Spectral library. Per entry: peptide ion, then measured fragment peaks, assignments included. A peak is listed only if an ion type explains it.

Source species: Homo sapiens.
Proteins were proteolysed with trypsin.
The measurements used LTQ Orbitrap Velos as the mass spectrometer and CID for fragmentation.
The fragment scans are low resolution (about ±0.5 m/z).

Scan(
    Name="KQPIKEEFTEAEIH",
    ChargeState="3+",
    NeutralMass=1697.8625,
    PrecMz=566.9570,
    mzs=np.array([239.23, 257.22, 269.06, 561.34, 617.15, 699.55, 700.62, 716.22, 722.20, 772.49, 776.96, 777.70, 786.03, 846.59]),
    intensities=np.array([5, 5, 7, 19, 10, 15, 7, 18, 100, 10, 13, 43, 9, 4]),
    annotation=["b2-H2O", "b2", "y2", "prec-H2O+++", "y10++", "y6", "y6 13C", "b12++", "y12++", "b13++", "y13-H2O++", "y13-NH3++", "y13++", "y7"]
)
Estimated confidence: 99%

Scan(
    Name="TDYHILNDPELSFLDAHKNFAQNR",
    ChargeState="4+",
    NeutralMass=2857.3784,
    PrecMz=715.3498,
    mzs=np.array([554.47, 629.98, 656.58, 657.49, 661.66, 731.23, 743.50, 774.81, 830.99, 944.04, 954.51, 972.50, 1198.67]),
    intensities=np.array([9, 56, 12, 19, 16, 26, 4, 100, 11, 10, 4, 11, 8]),
    annotation=["y14+++", "y16+++", "b11++", "y11++", "b17+++", "y12++", "b6", "y13++", "y14++", "y16++", "b8-H2O", "b8", "b10"]
)
Estimated confidence: 99%